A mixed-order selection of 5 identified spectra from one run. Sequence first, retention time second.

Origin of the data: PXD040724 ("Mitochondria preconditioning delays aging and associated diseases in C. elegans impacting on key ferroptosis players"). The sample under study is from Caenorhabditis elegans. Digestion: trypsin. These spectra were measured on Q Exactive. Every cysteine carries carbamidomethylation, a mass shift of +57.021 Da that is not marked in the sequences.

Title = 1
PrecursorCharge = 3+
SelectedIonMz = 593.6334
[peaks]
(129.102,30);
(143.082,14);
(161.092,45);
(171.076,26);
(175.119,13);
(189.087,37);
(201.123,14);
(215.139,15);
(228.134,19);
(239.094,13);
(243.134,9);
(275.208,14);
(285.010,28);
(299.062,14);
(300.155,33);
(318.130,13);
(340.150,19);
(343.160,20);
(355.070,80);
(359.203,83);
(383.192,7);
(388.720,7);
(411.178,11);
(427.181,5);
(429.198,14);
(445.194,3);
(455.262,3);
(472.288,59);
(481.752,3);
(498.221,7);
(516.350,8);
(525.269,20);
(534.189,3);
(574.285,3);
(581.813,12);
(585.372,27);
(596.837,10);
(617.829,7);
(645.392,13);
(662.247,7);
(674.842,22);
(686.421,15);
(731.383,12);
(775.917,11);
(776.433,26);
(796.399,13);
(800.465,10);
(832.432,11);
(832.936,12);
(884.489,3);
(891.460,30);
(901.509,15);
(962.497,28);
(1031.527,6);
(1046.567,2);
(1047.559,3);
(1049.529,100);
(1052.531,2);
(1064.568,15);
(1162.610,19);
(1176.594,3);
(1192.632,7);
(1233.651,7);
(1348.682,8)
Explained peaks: 1049.529 y9 | 161.092 a2 | 189.087 b2 | 300.155 int LDA | 891.460 y7 | 129.102 y1-H2O | 962.497 y8 | 171.076 b2-H2O | 776.433 y6 | 674.842 y12++ | 525.269 y9++ | 1162.610 y10 | 429.198 int ELDA | 275.208 y2 | 645.392 y5 | 318.130 b3 | 731.383 y13++ | 581.813 y10++ | 516.350 y4 | 1348.682 y12 | 1233.651 y11 | 388.720 y6++ | 1031.527 y9-H2O | 481.752 y8++ | 445.194 int SELD
Possible peptides:
1. TSELDAISADMEQIKK (prob. 99%)
Retention time: 104.3 min

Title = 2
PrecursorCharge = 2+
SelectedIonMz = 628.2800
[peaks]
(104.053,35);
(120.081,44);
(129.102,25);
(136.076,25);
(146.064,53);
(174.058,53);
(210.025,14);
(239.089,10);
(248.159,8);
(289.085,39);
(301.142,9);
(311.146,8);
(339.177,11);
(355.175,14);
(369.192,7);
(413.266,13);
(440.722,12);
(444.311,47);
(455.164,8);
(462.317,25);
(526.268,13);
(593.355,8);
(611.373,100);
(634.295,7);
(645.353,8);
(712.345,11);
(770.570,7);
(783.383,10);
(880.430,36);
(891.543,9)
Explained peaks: 146.064 a1 | 174.058 b1 | 120.081 immonium F | 289.085 b2 | 880.430 y7 | 104.053 immonium M | 129.102 y1-H2O | 355.175 int PAW | 526.268 y4 | 440.722 y7++ | 712.345 y5 | 783.383 y6 | 455.164 b4-H2O | 248.159 y2
Possible peptides:
1. (ac)-MDSPAWMFTK (prob. 99%)
Retention time: 156.0 min

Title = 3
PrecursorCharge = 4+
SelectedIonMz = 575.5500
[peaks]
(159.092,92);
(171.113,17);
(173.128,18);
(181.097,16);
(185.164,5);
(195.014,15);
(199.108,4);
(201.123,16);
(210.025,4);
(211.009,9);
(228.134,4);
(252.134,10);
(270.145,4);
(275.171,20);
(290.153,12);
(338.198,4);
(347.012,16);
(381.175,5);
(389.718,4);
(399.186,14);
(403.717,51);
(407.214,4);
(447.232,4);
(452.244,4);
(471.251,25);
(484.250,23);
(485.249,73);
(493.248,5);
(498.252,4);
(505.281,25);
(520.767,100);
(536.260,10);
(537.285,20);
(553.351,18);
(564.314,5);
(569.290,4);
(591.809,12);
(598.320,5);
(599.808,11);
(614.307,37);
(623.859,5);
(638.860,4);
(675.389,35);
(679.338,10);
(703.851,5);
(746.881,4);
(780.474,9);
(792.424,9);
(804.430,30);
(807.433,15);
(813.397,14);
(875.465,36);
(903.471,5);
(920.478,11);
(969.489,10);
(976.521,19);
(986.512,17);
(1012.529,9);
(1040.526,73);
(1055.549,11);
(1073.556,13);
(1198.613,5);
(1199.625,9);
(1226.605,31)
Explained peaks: 520.767 b9++ | 159.092 immonium W | 485.249 b8++ | 1040.526 b9 | 403.717 b7++ | 875.465 y9 | 675.389 y7 | 1226.605 b10 | 804.430 y8 | 505.281 y5 | 275.171 y3 | 537.285 y11++ | 976.521 y10 | 171.113 int VA | 201.123 y2-NH3 | 181.097 int PT-H2O | 399.186 int PTAE | 1073.556 y11 | 290.153 b5++ | 1055.549 y11-H2O | 252.134 int PTA-H2O | 969.489 b8 | 1012.529 a9 | 703.851 b12-H2O++ | 1198.613 a10 | 569.290 int PTAEVA | 199.108 int PT | 498.252 int PTAEV | 338.198 y7++ | 270.145 int PTA | 228.134 int IN
Possible peptides:
1. HLRGDINYAWPTAEVAVMGAK (prob. 99%)
Retention time: 104.6 min

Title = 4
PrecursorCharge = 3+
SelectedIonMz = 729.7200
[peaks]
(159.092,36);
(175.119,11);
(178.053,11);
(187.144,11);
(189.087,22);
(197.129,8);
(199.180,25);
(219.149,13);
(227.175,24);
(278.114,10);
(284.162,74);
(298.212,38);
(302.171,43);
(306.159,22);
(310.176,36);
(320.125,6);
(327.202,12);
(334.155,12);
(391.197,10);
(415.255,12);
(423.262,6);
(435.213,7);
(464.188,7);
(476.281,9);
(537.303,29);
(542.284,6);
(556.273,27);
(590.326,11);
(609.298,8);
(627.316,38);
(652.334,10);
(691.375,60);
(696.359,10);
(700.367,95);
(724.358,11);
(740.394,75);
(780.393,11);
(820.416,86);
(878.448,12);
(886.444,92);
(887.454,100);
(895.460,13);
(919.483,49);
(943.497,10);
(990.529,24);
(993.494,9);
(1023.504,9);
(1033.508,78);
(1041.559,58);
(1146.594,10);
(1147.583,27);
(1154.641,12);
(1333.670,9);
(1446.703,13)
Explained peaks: 887.454 y6 iso1 | 700.367 y5 | 886.444 y6 | 1033.508 y7 | 284.162 b3-H2O | 1041.559 b10 | 302.171 b3 | 159.092 immonium W | 310.176 y2 | 537.303 y4 | 556.273 int PTKND | 199.180 int IL-CO | 227.175 int IL | 306.159 int FW-CO | 189.087 b2 | 1446.703 y11 | 415.255 b4 | 878.448 y14-NH3++ | 327.202 int PTK | 1154.641 b11 | 334.155 int FW | 1146.594 y8 | 278.114 int YN | 943.497 y15++ | 391.197 int YNL | 435.213 y6-NH3++ | 423.262 y3
Possible peptides:
1. STILPTKNDALFWYNLYK (prob. 99%)
Retention time: 139.8 min

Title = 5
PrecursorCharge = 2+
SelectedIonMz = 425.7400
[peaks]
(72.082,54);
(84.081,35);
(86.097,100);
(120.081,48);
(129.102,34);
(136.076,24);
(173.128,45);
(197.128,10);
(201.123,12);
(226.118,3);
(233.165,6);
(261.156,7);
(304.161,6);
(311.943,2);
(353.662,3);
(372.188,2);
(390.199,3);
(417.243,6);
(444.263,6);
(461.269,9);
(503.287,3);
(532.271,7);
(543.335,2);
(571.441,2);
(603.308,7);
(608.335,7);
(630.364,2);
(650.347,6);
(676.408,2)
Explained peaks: 86.097 immonium L/I | 120.081 immonium F | 173.128 a2 | 84.081 immonium K-NH3 | 129.102 y1-H2O | 201.123 b2 | 461.269 b4 | 261.156 y2 | 650.347 y5 | 390.199 y3 | 503.287 y4 | 372.188 y3-H2O
Possible peptides:
1. SLFLENK (prob. 90%)
Retention time: 60.4 min